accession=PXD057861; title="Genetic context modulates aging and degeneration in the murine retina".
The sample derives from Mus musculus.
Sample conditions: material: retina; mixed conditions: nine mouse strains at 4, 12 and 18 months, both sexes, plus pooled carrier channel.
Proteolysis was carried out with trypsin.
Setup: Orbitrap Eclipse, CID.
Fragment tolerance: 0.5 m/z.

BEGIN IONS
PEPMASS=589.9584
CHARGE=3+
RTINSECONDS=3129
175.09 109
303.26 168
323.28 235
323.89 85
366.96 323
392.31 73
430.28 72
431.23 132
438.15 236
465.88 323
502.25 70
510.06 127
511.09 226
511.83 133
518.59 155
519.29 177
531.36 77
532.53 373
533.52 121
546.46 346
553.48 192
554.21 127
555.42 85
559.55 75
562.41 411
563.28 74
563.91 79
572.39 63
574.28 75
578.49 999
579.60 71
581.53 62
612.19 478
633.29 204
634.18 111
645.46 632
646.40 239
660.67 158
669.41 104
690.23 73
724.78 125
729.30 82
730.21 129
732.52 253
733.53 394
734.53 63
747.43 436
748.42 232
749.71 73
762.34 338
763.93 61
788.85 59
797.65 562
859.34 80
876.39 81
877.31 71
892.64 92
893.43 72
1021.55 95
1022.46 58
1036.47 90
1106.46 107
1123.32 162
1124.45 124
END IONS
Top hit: [TMTpro]-NLLSC[Carbamidomethyl]ENSDQGAR - near certain, 99%
Mods: a TMTpro tag on the N-terminus and carbamidomethylation on C5
Precursor error: -0.5 ppm
Share of listed intensity explained: 63%
Bonds covered: 11 of 12
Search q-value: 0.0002
Protein's organism: Mus musculus
Neutral mass: 1766.853 Da
Residues the ladder does not order: N1-L2
Matched peaks:
645.46	b3
797.65	b12^2+
612.19	b8^2+
747.43	y7
562.41	y10^2+
733.53	b10^2+
532.53	b2
546.46	y5
762.34	b11^2+
366.96	b4^2+
732.52	b4
646.40	b3 13C
748.42	y7 13C
633.29	y6
553.48	y10-18^2+
303.26	y3
1123.32	y10
660.67	b9-18^2+
518.59	y9^2+
431.23	y4
1124.45	y10 13C
533.52	b2 13C
634.18	y6 13C
175.09	y1
1106.46	y10-17
669.41	b9^2+
1021.55	b6
892.64	b5
1036.47	y9
876.39	y8
559.55	b7-18^2+
502.25	b6-18^2+
1022.46	b6 13C